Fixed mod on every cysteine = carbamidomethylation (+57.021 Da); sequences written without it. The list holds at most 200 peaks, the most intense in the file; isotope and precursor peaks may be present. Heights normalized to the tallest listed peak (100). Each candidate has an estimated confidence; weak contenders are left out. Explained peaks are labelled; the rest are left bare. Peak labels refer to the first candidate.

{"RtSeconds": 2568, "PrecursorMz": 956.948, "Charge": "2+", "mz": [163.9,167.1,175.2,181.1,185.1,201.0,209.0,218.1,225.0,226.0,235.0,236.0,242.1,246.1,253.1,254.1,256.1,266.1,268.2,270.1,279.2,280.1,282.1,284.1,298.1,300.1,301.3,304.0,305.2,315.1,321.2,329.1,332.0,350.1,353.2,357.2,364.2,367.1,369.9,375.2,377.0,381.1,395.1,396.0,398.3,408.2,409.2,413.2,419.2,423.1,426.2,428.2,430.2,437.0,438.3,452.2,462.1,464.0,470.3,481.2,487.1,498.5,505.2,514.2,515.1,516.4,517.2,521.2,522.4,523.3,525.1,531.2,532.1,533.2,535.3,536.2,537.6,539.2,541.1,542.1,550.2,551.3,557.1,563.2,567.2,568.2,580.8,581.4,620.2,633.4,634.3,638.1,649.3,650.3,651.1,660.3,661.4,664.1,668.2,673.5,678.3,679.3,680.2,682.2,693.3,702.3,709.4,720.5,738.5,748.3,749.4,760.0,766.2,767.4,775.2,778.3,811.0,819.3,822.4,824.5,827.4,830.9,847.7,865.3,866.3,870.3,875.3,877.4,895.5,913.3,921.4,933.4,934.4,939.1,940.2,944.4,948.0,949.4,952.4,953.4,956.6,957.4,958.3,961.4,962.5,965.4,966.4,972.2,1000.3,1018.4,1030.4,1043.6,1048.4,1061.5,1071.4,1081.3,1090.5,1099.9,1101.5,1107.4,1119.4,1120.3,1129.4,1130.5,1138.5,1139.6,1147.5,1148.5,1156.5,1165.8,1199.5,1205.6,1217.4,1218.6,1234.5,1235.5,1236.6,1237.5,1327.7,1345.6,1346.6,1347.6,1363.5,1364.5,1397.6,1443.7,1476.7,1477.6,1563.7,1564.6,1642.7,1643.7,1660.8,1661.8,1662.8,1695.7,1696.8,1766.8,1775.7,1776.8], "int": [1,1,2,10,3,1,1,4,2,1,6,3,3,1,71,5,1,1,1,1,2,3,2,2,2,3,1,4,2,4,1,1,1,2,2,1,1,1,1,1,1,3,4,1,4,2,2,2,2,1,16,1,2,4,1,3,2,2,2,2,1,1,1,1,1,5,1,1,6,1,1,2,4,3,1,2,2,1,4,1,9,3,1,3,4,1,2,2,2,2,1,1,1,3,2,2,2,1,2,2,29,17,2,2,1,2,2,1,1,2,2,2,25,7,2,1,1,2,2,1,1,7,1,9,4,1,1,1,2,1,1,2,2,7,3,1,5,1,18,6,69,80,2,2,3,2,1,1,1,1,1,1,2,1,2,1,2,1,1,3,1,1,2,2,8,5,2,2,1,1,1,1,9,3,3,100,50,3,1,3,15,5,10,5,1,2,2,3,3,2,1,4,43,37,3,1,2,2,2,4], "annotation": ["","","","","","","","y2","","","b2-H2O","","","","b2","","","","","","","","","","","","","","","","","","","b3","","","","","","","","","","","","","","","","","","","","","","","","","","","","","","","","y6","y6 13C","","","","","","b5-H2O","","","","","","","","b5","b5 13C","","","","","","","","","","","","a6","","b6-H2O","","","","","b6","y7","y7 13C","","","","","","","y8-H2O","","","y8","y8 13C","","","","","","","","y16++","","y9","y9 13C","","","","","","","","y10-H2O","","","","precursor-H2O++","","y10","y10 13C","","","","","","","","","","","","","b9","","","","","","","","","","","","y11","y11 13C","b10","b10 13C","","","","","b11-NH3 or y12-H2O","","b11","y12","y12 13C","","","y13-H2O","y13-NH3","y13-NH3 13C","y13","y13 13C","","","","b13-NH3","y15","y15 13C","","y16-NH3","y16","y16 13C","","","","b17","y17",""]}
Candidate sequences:
1) HDPSLQPWSVSYD(-h2o)GGSAK (prob. 80%)
2) something unlisted (prob. 20%)

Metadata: Species sampled: Homo sapiens. The sample: material: skeletal muscle biopsy; clinical group: healthy (no neuromuscular disorder); extract: whole tissue protein lysate, tryptic digest. Enzyme used for proteolysis: trypsin. Precursors were fragmented using HCD; instrument: Orbitrap Fusion Lumos. Low-resolution MS/MS; allow 0.5 m/z on fragment masses.